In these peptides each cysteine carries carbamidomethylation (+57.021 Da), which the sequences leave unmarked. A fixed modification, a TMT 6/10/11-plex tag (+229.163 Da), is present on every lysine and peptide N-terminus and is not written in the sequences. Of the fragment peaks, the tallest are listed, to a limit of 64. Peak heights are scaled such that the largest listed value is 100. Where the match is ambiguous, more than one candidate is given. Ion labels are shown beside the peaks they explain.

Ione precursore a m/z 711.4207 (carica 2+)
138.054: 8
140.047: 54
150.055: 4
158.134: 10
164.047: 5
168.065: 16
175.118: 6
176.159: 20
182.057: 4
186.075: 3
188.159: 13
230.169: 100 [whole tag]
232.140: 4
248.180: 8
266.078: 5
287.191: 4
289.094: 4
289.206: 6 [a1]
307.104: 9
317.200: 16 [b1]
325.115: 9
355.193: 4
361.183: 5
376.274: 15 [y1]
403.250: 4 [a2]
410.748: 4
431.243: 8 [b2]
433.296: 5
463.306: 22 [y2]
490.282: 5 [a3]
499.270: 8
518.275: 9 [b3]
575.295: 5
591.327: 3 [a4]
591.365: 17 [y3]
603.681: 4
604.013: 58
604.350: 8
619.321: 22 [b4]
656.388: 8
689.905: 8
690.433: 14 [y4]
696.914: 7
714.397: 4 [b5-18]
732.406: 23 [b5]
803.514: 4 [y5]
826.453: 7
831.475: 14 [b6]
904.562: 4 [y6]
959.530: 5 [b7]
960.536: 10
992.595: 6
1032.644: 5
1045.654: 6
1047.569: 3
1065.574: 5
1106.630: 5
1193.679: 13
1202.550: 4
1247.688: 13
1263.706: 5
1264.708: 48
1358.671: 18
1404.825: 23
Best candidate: SNSTIVQSK
P(correct): 99%
PTMs: only the fixed ones
Calculated mass: 1420.8291 Da
Mass error: -1.6 ppm
Bond coverage: 8 of 8
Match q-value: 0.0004
From protein: Armadillo repeat-containing protein 3 (NEMVEDRAFT_v1g244371, A7SCU6)
Position in protein: 451-459
Order taken from the database: none

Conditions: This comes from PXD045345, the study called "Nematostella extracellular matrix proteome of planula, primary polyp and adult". The material is from Nematostella vectensis. Recorded for this sample: material: decellularized mesoglea (extracellular matrix). Proteins were digested with trypsin. The experiment used Q Exactive as its mass spectrometer.